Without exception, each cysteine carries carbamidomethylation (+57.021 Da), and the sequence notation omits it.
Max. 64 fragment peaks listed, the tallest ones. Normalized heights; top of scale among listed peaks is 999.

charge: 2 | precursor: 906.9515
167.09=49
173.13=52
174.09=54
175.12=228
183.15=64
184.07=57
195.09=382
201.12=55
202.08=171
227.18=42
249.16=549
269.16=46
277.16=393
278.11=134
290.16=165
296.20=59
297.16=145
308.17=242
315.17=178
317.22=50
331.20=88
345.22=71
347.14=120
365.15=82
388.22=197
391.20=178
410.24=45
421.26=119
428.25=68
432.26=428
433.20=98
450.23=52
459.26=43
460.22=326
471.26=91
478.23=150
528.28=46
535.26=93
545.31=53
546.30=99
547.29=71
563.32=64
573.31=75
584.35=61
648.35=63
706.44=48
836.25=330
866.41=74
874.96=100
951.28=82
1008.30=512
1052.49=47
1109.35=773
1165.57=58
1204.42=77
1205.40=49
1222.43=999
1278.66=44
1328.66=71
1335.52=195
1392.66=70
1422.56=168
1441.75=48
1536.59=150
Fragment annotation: 195.09 is b2, 308.17 is b3, 388.22 is y4, 290.16 is b3-H2O, 421.26 is b4, 874.96 is precursor-CH4SO²⁺, 535.26 is y5, 471.26 is y5-CH4SO, 331.20 is y3, 866.41 is b9, 1328.66 is y13-CH4SO, 1392.66 is y13, 648.35 is y6, 584.35 is y6-CH4SO, 1165.57 is b11, 167.09 is a2, 1441.75 is y14-CH4SO, 1052.49 is b10, 1278.66 is b12
Candidate sequences: {"HGLLGSADDWLLM(+15.99)GPSK": "99%"}
Calculated mass: 1811.8876 Da; Bond coverage: 9 of 16; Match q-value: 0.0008; Source protein: Egg-specific protein (693022, Q17219); Protein positions: 240-256; Observed mass: 1811.888 Da; Specificity: one end was not made by the enzyme; Order taken from the database: H1-G2, G5-D9, P15-K17

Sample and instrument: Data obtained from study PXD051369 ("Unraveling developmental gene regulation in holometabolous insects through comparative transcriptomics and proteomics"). This one is from Bombyx mori. Conditions of this sample: material: whole animal; time: egg, freshly laid (white); stage: egg. Proteolytic enzyme: trypsin. Note that the data were acquired on Orbitrap Exploris 480 with HCD fragmentation.